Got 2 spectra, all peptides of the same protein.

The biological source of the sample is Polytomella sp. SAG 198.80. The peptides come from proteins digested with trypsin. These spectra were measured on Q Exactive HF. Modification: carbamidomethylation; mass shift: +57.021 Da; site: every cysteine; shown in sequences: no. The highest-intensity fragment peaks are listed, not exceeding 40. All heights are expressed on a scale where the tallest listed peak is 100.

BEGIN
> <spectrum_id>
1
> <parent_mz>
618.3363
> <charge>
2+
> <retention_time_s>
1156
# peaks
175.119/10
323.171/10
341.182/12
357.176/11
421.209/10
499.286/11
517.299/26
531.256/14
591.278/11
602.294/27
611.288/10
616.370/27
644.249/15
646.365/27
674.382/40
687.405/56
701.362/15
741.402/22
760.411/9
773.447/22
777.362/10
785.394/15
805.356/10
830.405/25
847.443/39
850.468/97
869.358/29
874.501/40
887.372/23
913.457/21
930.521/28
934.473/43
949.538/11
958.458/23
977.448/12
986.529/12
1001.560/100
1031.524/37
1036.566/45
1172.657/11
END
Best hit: QASVYAVEQIK
Match confidence: near certain
Also possible: none
Peaks accounted for:
| m/z | ion |
|---|---|
| 357.176 | int. VEQ |
| 421.209 | int. ASVY |
| 499.286 | y4-H2O |
| 517.299 | y4 |
| 531.256 | b5-H2O |
| 602.294 | b6-H2O |
| 616.370 | y5 |
| 687.405 | y6 |
| 701.362 | b7-H2O |
| 830.405 | b8-H2O |
| 850.468 | y7 |
| 949.538 | y8 |
| 958.458 | b9-H2O |
| 1036.566 | y9 |

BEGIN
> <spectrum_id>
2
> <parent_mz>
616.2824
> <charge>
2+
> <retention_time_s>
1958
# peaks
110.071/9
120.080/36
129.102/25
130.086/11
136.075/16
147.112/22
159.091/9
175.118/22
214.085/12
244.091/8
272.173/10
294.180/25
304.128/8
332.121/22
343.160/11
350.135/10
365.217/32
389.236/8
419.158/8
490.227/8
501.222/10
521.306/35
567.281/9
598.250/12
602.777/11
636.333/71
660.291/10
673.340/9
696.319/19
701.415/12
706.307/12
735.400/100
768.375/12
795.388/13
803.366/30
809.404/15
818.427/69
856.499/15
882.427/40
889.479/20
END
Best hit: DSFM(ox)VDGVAFK
Match confidence: near certain
Also possible: none
Peaks accounted for:
| m/z | ion |
|---|---|
| 120.080 | F immonium |
| 129.102 | y1-H2O |
| 130.086 | y1-NH3 |
| 147.112 | y1 |
| 294.180 | y2 |
| 332.121 | b3-H2O |
| 343.160 | int. DGVA |
| 350.135 | b3 |
| 365.217 | y3 |
| 419.158 | int. M(ox)VDG |
| 521.306 | y5 |
| 636.333 | y6 |
| 735.400 | y7 |
| 882.427 | y8 |

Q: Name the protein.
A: T-complex protein 1 subunit eta (PPAR00522_LOCUS4952, A0A7S0UPR3, Polytomella parva).

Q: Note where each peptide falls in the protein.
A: QASVYAVEQIK (132-142), DSFMVDGVAFK (213-223).

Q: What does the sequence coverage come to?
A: 22 out of 567 residues (4%).